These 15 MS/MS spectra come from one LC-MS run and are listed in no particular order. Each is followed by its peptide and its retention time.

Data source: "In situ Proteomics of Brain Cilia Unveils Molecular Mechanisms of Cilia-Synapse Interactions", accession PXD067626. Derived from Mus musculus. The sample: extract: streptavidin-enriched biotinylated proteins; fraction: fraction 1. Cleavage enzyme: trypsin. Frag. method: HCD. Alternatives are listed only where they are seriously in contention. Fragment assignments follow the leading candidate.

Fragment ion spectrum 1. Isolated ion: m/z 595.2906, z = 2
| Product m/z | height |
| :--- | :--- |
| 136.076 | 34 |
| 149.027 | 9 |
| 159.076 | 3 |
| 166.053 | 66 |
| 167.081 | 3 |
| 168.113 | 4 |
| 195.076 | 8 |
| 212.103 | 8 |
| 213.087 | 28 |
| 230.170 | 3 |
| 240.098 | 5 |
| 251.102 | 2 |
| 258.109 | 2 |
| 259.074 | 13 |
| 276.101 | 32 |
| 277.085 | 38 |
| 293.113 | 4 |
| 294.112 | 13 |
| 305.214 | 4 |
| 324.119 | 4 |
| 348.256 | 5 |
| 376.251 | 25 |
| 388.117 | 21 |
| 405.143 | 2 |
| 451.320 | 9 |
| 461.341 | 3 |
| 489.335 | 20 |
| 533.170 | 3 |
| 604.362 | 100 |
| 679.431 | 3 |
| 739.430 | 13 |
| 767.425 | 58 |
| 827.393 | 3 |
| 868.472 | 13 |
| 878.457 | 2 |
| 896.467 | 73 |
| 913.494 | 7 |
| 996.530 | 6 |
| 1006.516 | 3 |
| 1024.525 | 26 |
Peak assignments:
166.053  y1
294.112  y2
376.251  b1
489.335  b2
604.362  b3
767.425  b4
896.467  b5
1024.525  b6
276.101  y2-H2O
277.085  y2-NH3
405.143  y3-H2O
878.457  b5-H2O
1006.516  b6-H2O
348.256  a1
461.341  a2
739.430  a4
868.472  a5
996.530  a6
240.098  EQ-H2O internal
258.109  EQ internal
293.113  YE internal
136.076  imm. Y
305.214  whole tag
Proposed peptide: (+304.21)-AIDYEQM(+15.99)
Chance of being right: 0.99
Alternatives: n/a
RT: 31.8 min

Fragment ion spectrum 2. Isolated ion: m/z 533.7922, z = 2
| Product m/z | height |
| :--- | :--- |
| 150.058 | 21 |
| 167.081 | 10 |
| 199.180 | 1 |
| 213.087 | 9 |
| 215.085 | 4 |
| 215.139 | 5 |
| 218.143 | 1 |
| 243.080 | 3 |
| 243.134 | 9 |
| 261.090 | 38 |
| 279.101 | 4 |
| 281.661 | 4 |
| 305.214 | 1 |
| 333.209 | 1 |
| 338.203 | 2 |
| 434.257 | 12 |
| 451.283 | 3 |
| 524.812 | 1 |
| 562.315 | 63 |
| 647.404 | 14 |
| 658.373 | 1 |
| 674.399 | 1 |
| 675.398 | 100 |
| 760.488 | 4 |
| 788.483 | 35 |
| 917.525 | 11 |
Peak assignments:
150.058  y1
279.101  y2
562.315  b3
675.398  b4
788.483  b5
917.525  b6
261.090  y2-H2O
647.404  a4
760.488  a5
215.139  EI-CO internal
243.134  EI internal
305.214  whole tag
Proposed peptide: (+304.21)-AGEIIEM
Chance of being right: 0.95
Alternatives: n/a
RT: 62.2 min

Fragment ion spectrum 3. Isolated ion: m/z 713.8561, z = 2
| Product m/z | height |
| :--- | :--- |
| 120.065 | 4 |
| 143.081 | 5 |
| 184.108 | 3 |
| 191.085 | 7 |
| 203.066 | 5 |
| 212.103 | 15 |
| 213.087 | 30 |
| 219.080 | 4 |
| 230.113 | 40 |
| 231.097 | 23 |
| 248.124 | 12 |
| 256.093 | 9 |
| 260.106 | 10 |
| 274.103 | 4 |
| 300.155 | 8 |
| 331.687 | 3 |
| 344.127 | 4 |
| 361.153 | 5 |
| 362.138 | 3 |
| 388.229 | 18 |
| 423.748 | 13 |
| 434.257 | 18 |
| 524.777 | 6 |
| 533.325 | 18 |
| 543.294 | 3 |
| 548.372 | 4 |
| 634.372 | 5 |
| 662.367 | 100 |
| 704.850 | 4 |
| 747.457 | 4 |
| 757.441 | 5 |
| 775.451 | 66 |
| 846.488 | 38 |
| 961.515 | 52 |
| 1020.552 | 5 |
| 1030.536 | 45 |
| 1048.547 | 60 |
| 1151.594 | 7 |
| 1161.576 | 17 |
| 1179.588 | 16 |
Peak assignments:
120.065  y1
248.124  y2
434.257  b1
533.325  b2
662.367  b3
775.451  b4
846.488  b5
961.515  b6
1048.547  b7
1179.588  b8
230.113  y2-H2O
231.097  y2-NH3
361.153  y3-H2O
362.138  y3-NH3
757.441  b4-H2O
1030.536  b7-H2O
1161.576  b8-H2O
634.372  a3
747.457  a4
1020.552  a7
1151.594  a8
704.850  p-H2O(2+)
191.085  SM-CO internal
203.066  DS internal
219.080  SM internal
256.093  ADS-H2O internal
260.106  MQ internal
274.103  ADS internal
300.155  LAD internal
Proposed peptide: (+304.21)-EVELADSMQT
Chance of being right: 0.99
Alternatives: n/a
RT: 54.1 min

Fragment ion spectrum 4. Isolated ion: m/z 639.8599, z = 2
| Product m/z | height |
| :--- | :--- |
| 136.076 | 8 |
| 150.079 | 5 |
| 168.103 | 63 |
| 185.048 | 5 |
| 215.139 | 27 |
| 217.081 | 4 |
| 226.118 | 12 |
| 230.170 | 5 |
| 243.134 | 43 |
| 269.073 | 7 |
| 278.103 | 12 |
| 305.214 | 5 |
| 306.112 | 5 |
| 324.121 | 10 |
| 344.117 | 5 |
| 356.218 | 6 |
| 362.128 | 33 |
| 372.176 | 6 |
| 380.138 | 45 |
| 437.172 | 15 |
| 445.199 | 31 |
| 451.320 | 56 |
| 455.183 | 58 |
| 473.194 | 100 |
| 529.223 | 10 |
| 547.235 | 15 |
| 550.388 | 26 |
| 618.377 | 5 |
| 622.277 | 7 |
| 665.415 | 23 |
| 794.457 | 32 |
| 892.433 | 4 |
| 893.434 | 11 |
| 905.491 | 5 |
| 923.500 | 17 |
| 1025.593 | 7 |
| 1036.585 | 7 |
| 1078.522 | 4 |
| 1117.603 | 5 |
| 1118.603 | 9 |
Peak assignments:
451.320  y1
550.388  y2
665.415  y3
794.457  y4
923.500  y5
1036.585  y6
243.134  b2
356.218  b3
905.491  y5-H2O
215.139  a2
372.176  ELE internal
305.214  whole tag
Proposed peptide: LELEEDVK(+304.21)
Chance of being right: 0.99
Alternatives: n/a
RT: 44.3 min

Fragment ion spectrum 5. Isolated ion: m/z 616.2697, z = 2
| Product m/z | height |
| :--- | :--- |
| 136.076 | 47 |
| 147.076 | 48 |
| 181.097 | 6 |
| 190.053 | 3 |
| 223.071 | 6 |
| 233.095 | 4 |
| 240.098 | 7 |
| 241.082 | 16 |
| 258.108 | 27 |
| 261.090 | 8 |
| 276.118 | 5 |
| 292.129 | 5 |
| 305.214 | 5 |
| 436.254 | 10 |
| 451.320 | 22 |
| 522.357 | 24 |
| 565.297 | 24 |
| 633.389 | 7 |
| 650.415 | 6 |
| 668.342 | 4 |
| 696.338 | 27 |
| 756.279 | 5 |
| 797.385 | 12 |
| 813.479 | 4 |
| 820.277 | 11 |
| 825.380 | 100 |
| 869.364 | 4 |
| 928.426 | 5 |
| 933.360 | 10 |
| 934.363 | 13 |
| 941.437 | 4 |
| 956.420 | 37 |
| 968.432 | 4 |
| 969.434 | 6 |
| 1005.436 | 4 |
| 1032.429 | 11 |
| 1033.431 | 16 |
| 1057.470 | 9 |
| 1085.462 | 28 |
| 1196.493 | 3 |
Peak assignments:
147.076  y1
276.118  y2
436.254  b1
565.297  b2
696.338  b3
825.380  b4
956.420  b5
1085.462  b6
258.108  y2-H2O
668.342  a3
797.385  a4
928.426  a5
1057.470  a6
233.095  EM-CO internal
261.090  EM internal
305.214  whole tag
Proposed peptide: (+304.21)-MEMEMEQ
Chance of being right: 0.99
Alternatives: n/a
RT: 46.4 min

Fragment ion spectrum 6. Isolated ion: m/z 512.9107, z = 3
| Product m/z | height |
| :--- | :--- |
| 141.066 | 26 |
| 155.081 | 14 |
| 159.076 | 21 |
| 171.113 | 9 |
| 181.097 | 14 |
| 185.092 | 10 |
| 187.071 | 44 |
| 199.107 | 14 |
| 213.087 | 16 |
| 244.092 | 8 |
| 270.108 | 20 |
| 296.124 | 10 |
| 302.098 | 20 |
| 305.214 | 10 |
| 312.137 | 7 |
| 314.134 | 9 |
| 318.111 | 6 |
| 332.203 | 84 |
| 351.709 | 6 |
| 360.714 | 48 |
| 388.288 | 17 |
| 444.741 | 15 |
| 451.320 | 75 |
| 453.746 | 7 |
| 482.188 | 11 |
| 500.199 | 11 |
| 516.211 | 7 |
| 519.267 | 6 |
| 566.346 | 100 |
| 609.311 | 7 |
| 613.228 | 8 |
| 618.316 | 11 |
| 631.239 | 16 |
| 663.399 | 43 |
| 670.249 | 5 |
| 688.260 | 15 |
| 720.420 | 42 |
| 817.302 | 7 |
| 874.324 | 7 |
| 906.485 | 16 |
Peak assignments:
451.320  y1
566.346  y2
663.399  y3
332.203  y3(2+)
720.420  y4
360.714  y4(2+)
906.485  y6
453.746  y6(2+)
519.267  y7(2+)
618.316  y9(2+)
187.071  b2
302.098  b3
500.199  b5
631.239  b6
688.260  b7
817.302  b8
874.324  b9
351.709  y4-H2O(2+)
444.741  y6-H2O(2+)
609.311  y9-H2O(2+)
482.188  b5-H2O
613.228  b6-H2O
670.249  b7-H2O
159.076  a2
155.081  GP internal
171.113  PT-CO internal
181.097  PT-H2O internal
185.092  DP-CO internal
199.107  PT internal
213.087  DP internal
244.092  GEG internal
270.108  GPD internal
296.124  DPT-H2O internal
314.134  DPT internal
318.111  MGE internal
516.211  PTMGE internal
305.214  whole tag
Proposed peptide: ADDPTMGEGPDK(+304.21)
Chance of being right: 0.99
Alternatives: n/a
RT: 21.6 min

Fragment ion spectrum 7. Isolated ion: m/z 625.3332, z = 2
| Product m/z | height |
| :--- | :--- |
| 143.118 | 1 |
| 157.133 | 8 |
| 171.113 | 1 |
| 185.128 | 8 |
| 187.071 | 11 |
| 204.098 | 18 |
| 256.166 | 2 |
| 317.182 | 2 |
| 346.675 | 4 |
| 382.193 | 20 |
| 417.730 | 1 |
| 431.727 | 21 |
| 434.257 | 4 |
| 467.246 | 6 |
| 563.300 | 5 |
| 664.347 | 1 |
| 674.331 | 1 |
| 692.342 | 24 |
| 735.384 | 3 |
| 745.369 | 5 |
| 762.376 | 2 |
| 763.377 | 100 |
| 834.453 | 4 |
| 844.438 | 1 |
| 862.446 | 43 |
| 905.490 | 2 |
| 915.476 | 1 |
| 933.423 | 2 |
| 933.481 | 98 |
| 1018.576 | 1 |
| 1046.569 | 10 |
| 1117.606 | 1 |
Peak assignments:
204.098  y2
317.182  y3
434.257  b1
563.300  b2
692.342  b3
763.377  b4
862.446  b5
933.481  b6
1046.569  b7
1117.606  b8
187.071  y2-NH3
674.331  b3-H2O
745.369  b4-H2O
844.438  b5-H2O
915.476  b6-H2O
664.347  a3
735.384  a4
834.453  a5
905.490  a6
1018.576  a7
143.118  AV-CO internal
157.133  AI-CO internal
171.113  AV internal
185.128  AI internal
256.166  AIA internal
Proposed peptide: (+304.21)-EEEAVAIAN
Chance of being right: 0.99
Alternatives: n/a
RT: 36.6 min

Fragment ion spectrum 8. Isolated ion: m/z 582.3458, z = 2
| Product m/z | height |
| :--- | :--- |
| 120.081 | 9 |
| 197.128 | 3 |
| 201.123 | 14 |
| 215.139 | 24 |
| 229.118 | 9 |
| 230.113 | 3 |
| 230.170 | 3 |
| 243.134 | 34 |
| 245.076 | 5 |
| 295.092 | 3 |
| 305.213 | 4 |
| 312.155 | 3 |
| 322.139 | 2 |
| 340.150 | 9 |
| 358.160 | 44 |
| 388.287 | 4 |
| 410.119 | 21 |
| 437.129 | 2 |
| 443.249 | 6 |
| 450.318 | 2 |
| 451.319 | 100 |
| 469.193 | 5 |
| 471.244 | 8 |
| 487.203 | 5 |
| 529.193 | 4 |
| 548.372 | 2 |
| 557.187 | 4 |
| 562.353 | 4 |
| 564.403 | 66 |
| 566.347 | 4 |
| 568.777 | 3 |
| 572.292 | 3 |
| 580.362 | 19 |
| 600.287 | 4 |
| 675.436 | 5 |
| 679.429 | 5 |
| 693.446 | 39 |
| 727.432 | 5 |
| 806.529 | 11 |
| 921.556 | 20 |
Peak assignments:
451.319  y1
564.403  y2
693.446  y3
806.529  y4
921.556  y5
243.134  b2
358.160  b3
471.244  b4
600.287  b5
675.436  y3-H2O
340.150  b3-H2O
215.139  a2
443.249  a4
572.292  a5
201.123  DL-CO internal
229.118  DL internal
245.076  ED internal
487.203  EDLE internal
305.213  whole tag
Proposed peptide: LEDLELK(+304.21)
Chance of being right: 0.95
Alternatives: n/a
RT: 51.2 min

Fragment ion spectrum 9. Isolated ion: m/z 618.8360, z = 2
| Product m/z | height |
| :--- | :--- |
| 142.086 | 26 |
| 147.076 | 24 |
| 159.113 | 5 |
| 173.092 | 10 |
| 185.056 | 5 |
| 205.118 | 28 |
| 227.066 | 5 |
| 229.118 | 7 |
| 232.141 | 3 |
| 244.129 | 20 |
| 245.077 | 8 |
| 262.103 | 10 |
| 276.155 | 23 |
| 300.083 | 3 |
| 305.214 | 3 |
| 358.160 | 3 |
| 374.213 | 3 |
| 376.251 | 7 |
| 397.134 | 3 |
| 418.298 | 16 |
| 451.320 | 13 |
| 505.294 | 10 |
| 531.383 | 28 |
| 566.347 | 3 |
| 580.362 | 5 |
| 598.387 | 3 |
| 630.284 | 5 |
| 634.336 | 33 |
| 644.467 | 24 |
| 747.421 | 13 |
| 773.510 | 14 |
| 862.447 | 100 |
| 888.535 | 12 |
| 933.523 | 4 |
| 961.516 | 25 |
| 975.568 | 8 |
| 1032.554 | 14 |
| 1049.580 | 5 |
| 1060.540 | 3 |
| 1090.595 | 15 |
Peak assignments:
147.076  y1
262.103  y2
418.298  b1
531.383  b2
644.467  b3
773.510  b4
888.535  b5
975.568  b6
1090.595  b7
245.077  y2-NH3
358.160  IED internal
305.214  whole tag
Proposed peptide: (+304.21)-ILIEDSDQ
Chance of being right: 0.99
Alternatives: n/a
RT: 57.6 min

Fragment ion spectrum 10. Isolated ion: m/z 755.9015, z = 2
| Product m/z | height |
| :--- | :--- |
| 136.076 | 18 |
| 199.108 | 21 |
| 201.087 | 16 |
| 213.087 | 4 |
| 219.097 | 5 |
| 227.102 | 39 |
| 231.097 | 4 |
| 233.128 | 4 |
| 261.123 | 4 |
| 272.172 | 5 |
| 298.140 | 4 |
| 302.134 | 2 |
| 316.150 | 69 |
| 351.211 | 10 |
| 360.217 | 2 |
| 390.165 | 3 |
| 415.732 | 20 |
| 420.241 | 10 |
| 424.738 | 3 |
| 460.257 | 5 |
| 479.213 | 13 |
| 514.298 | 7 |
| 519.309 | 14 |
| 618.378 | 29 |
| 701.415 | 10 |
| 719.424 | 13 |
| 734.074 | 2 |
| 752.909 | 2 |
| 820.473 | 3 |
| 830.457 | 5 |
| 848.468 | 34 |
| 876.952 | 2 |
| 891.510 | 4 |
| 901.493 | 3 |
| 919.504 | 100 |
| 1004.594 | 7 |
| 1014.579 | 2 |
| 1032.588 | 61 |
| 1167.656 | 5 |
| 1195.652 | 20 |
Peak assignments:
219.097  y2
316.150  y3
479.213  y4
420.241  b1
519.309  b2
618.378  b3
719.424  b4
848.468  b5
919.504  b6
1032.588  b7
1195.652  b8
201.087  y2-H2O
298.140  y3-H2O
701.415  b4-H2O
830.457  b5-H2O
901.493  b6-H2O
1014.579  b7-H2O
820.473  a5
891.510  a6
1004.594  a7
1167.656  a8
199.108  PE-CO internal
213.087  TE-H2O internal
227.102  PE internal
231.097  TE internal
233.128  YP-CO internal
261.123  YP internal
302.134  TEA internal
390.165  YPE internal
136.076  imm. Y
Proposed peptide: (+304.21)-DVVTEAIYPEA
Chance of being right: 0.99
Alternatives: n/a
RT: 68.9 min

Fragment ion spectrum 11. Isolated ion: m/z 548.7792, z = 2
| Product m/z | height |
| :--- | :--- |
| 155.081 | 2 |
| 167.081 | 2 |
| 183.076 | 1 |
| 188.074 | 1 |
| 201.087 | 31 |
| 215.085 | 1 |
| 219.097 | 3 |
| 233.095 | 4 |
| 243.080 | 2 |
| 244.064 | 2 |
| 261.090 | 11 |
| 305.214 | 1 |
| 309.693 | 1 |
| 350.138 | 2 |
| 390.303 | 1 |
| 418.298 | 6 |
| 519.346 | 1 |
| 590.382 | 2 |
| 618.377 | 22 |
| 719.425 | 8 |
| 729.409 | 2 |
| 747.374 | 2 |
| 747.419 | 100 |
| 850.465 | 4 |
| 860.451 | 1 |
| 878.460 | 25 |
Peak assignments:
219.097  y2
350.138  y3
418.298  b1
618.377  b3
747.419  b4
878.460  b5
201.087  y2-H2O
729.409  b4-H2O
860.451  b5-H2O
390.303  a1
519.346  a2
590.382  a3
719.425  a4
850.465  a5
233.095  EM-CO internal
243.080  EM-H2O internal
261.090  EM internal
305.214  whole tag
Proposed peptide: (+304.21)-LEAEMEA
Chance of being right: 0.95
Alternatives: n/a
RT: 49.3 min

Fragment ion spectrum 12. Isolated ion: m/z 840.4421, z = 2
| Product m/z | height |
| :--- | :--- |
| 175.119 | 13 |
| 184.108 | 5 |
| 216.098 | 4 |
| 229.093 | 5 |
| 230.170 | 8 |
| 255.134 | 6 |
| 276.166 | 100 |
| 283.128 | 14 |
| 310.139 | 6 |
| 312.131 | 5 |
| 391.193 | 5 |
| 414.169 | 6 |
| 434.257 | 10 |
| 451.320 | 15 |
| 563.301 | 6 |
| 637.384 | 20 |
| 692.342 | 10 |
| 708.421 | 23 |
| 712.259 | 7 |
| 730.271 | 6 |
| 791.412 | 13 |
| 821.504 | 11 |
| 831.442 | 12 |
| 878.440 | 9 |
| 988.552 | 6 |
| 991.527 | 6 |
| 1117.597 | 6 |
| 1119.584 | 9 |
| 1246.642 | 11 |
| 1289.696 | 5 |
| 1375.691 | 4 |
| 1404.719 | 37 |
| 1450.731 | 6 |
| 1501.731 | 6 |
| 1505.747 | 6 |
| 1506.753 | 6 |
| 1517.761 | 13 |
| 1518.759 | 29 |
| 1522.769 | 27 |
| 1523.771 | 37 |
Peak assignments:
175.119  y1
276.166  y2
391.193  y3
434.257  b1
563.301  b2
692.342  b3
791.412  b4
878.440  b5
991.527  b6
1119.584  b7
1289.696  b9
1404.719  b10
831.442  p-H2O(2+)
Proposed peptide: (+304.21)-EEEVSLQGIN(+0.98)TR
Chance of being right: 0.99
Alternatives: n/a
RT: 48.0 min

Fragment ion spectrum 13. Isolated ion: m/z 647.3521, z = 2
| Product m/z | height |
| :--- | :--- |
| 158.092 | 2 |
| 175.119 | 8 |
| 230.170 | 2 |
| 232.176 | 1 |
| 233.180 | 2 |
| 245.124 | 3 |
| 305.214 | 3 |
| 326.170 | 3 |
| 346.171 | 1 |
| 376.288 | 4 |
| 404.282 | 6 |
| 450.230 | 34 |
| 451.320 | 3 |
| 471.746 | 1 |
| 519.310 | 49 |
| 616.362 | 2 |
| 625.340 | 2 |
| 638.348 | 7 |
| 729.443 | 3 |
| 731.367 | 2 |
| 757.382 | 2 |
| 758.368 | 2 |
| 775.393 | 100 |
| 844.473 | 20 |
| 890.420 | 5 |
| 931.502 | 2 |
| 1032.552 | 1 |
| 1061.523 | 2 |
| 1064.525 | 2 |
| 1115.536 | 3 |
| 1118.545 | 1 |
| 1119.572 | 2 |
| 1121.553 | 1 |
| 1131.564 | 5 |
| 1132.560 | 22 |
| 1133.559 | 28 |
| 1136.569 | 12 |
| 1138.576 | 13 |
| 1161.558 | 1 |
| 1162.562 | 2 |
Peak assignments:
175.119  y1
450.230  y4
775.393  y7
890.420  y8
404.282  b1
519.310  b2
616.362  b3
729.443  b4
844.473  b5
931.502  b6
1032.552  b7
158.092  y1-NH3
245.124  y2-NH3
346.171  y3-NH3
757.382  y7-H2O
758.368  y7-NH3
376.288  a1
638.348  p-H2O(2+)
326.170  DPL internal
305.214  whole tag
Proposed peptide: (+304.21)-VDPLDSTSR
Chance of being right: 0.99
Alternatives: n/a
RT: 38.0 min

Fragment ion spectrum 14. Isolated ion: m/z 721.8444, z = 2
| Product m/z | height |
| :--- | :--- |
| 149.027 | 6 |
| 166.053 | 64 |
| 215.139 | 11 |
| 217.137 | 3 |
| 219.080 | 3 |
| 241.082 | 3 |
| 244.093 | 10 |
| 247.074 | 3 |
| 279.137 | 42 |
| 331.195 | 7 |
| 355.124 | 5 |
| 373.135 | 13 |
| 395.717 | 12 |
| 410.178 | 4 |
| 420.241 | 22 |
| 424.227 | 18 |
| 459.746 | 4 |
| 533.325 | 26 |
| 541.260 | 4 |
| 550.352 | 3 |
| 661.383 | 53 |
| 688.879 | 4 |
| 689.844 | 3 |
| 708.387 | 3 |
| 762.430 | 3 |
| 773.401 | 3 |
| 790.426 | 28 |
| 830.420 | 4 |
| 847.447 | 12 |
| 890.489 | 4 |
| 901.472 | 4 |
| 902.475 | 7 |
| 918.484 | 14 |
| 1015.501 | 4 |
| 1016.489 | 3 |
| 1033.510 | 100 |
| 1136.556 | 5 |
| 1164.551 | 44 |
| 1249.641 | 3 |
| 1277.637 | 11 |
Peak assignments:
166.053  y1
279.137  y2
410.178  y3
420.241  b1
533.325  b2
661.383  b3
790.426  b4
847.447  b5
918.484  b6
1033.510  b7
1164.551  b8
1277.637  b9
215.139  y2-CH4SO
773.401  b4-NH3
830.420  b5-NH3
1015.501  b7-H2O
1016.489  b7-NH3
762.430  a4
890.489  a6
1136.556  a8
1249.641  a9
689.844  p-CH4SO(2+)
219.080  DM-CO internal
244.093  GAD internal
247.074  DM internal
373.135  EGAD internal
Proposed peptide: (+304.21)-DIQEGADMLM(+15.99)
Chance of being right: 0.99
Alternatives: n/a
RT: 57.3 min

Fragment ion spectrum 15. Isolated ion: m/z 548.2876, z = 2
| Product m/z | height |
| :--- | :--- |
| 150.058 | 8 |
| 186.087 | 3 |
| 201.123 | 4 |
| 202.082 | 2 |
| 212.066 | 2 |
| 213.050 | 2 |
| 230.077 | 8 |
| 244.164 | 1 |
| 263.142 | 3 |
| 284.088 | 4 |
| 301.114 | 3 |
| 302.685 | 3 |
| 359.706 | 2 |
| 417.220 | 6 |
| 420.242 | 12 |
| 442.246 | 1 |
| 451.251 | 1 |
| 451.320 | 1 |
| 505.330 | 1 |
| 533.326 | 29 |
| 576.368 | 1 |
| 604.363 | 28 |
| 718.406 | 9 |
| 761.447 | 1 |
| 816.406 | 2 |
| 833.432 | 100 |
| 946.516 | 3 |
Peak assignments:
150.058  y1
263.142  y2
420.242  b1
533.326  b2
604.363  b3
718.406  b4
833.432  b5
946.516  b6
816.406  b5-NH3
505.330  a2
576.368  a3
186.087  AN internal
202.082  ND-CO internal
230.077  ND internal
301.114  AND internal
Proposed peptide: (+304.21)-DLANDIM
Chance of being right: 0.99
Alternatives: n/a
RT: 64.5 min